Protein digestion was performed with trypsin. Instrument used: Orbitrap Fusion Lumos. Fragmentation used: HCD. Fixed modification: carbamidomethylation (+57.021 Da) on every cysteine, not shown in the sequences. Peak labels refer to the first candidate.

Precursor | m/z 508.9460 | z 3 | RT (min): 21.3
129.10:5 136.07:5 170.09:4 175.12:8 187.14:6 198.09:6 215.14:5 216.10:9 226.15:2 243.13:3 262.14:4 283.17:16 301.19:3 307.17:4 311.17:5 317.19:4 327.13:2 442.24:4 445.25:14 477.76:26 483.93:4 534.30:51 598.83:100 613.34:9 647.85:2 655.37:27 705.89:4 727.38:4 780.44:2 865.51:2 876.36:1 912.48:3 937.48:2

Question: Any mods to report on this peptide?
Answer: No, nothing to report.

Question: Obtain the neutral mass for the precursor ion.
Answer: A neutral mass of 1523.816 Da follows from (m/z − 1.00728) × 3.

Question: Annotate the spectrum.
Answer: 175.12 [y1] | 317.19 [y3] | 445.25 [y4] | 613.34 [y6] | 307.17 [y6(2+)] | 727.38 [y7] | 442.24 [y8(2+)] | 477.76 [y9(2+)] | 534.30 [y10(2+)] | 598.83 [y11(2+)] | 655.37 [y12(2+)] | 705.89 [y13(2+)] | 216.10 [b3] | 912.48 [b9] | 937.48 [y9-NH3] | 198.09 [b3-H2O] | 311.17 [b4-H2O] | 780.44 [b8-H2O] | 187.14 [int(TL-CO)] | 215.14 [int(TL)] | 243.13 [int(LE)]

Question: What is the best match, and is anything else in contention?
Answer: GGTLEIARNPAQAAR (almost certain, 99%)

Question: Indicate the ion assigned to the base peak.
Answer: Identity of m/z 598.83: y11(2+) - the last 11 residues (EIARNPAQAAR), charge 2+.

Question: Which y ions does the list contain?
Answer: y1, y3, y4, y6, y7, y8, y9, y10, y11, y12 and y13.

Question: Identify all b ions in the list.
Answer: b3 and b9.